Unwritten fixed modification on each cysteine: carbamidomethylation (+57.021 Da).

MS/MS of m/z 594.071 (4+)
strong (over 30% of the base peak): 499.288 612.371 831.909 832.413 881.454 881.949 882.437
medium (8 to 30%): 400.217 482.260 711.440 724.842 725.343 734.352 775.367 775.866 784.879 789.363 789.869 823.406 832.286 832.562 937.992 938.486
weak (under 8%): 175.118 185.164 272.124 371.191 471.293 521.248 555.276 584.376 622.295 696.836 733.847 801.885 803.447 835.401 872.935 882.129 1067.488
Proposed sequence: KGDVVIVLT(-18.01)GWRPGSGFTNTMR
ID confidence: doubtful, 35%
Labelled peaks: 175.118 = y1, 272.124 = internal-GDV, 371.191 = internal-GDVV, 400.217 = b4, 471.293 = a5, 482.260 = b5-NH3, 499.288 = b5, 521.248 = y4, 584.376 = a6, 612.371 = b6, 622.295 = y5, 711.440 = b7, 724.842 = y13-H2O²⁺, 725.343 = y13-NH3²⁺, 733.847 = y13²⁺, 734.352 = y13²⁺ 13C, 775.367 = y14²⁺, 775.866 = y14²⁺ 13C, 831.909 = y15²⁺, 832.413 = y15²⁺ 13C, 872.935 = y16-NH3²⁺, 937.992 = y17²⁺, 938.486 = y17²⁺ 13C, 1067.488 = y10

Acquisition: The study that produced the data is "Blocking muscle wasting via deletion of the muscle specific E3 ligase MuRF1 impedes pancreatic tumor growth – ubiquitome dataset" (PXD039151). Derived from Mus musculus. Sample conditions: material: tibialis anterior muscle (pooled); extract: diGly (K-ε-GG) ubiquitin remnant peptide enrichment. Digestion was done with trypsin. How were the spectra acquired? On Orbitrap Fusion Lumos, using HCD.